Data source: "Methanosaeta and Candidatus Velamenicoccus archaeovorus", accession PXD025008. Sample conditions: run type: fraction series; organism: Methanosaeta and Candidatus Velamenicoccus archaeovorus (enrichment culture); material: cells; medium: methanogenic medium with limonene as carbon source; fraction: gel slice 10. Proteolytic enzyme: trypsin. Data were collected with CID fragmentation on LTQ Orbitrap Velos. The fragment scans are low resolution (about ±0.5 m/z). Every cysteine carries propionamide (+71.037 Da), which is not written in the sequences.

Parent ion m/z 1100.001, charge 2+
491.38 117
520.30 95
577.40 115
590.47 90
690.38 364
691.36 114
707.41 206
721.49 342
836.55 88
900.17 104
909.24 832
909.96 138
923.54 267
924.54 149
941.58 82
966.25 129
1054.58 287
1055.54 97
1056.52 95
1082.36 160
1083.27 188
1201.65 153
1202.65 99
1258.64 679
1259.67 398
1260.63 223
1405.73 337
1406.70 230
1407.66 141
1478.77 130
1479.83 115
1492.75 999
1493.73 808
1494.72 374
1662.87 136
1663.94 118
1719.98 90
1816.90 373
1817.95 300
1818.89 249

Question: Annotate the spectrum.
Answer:
491.38  y4
520.30  b6-NH3
577.40  b7-NH3
590.47  y5
690.38  b8-NH3
691.36  b8-NH3+i
707.41  b8
721.49  y6
836.55  y7
900.17  y17-H2O(2+)
909.24  y17(2+)
923.54  y8
941.58  b10
966.25  y18(2+)
1054.58  y9
1055.54  y9+i
1201.65  y10
1202.65  y10+i
1258.64  y11
1259.67  y11+i
1405.73  y12
1406.70  y12+i
1478.77  b15
1479.83  b15+i
1492.75  y13
1493.73  y13+i
1662.87  y15
1663.94  y15+i
1719.98  y16
1816.90  y17
1817.95  y17+i

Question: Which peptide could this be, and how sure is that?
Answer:
1. GPNNPGGISFGFMSDMVQTSR, probability 90%
2. GPNNPGGLSFGFM[+15.9949]ADMVQTSR, probability 10%

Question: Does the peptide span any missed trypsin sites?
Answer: Missed sites: 0.